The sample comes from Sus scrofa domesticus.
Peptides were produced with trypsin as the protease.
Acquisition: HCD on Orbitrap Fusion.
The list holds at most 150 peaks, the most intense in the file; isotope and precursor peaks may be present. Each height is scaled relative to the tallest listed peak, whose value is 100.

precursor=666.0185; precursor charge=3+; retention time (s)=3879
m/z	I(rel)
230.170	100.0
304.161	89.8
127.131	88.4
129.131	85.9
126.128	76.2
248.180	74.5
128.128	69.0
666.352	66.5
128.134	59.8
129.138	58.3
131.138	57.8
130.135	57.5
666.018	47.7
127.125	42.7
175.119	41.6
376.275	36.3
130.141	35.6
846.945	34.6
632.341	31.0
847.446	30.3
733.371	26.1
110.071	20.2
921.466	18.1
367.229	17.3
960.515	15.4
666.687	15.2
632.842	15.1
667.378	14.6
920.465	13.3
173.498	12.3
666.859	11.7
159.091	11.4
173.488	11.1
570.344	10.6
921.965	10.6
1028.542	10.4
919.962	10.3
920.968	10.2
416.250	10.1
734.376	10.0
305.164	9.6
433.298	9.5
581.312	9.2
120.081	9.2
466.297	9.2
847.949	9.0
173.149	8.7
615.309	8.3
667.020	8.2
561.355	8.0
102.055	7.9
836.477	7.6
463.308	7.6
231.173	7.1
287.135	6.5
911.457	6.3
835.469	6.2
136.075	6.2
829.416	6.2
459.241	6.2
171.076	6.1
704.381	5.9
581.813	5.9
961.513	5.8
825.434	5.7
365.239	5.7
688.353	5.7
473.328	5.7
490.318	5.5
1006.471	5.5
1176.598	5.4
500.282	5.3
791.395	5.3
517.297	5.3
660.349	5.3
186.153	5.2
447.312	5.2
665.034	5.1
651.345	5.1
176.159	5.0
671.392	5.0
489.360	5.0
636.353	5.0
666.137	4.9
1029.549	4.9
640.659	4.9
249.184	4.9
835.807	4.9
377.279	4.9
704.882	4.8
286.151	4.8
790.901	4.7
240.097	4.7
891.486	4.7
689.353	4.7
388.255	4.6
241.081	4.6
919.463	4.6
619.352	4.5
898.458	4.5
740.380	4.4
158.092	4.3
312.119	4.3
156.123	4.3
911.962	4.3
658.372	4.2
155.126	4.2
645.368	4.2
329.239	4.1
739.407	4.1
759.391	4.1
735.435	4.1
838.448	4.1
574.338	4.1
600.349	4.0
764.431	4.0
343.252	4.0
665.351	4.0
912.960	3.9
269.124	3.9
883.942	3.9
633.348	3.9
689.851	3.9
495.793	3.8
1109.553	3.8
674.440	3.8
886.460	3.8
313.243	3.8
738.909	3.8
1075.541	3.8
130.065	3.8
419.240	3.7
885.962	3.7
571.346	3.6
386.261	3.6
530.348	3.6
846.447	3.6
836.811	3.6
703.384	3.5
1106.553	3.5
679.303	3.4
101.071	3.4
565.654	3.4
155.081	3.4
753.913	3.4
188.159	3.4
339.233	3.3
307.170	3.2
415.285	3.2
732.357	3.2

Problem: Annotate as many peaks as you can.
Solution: y1 +R = 175.119; y2 +E = 304.161; y6++ = 495.793; y9++ +GSE = 632.341; y11++ +TD = 740.380; y12++ +T = 790.901; b1 +(+229.16)-W = 416.250; b2 +T = 517.297; b4 +TD = 733.371; b7 +GSE = 1006.471; b9++ +IK(+229.16) = 738.909; b11++ +TD = 846.945; y1-NH3 = 158.092; y2-H2O = 286.151; y2-NH3 = 287.135; a1 = 388.255; parent+++ = 666.018; int K(+229.16)TD = 574.338; int K(+229.16)TDE = 703.384; immonium E = 102.055; immonium W = 159.091; cleaved tag = 230.170; reporter = 126.128; reporter = 127.125; reporter = 127.131; reporter = 128.128; reporter = 128.134; reporter = 129.131; reporter = 129.138; reporter = 130.135; reporter = 130.141; reporter = 131.138; cleaved tag isotope = 231.173; y2 isotope = 305.164; y9++ isotope = 632.842; y9++ 2nd isotope = 633.348; parent+++ isotope = 666.352; parent+++ 2nd isotope = 666.687; parent+++ 3rd isotope = 667.020; b4 isotope = 734.376; b9++ isotope = 739.407; b11++ isotope = 847.446; b11++ 2nd isotope = 847.949

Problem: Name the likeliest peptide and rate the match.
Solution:
  (+229.16)-WTTDGSEIK(+229.16)TDER (near certain)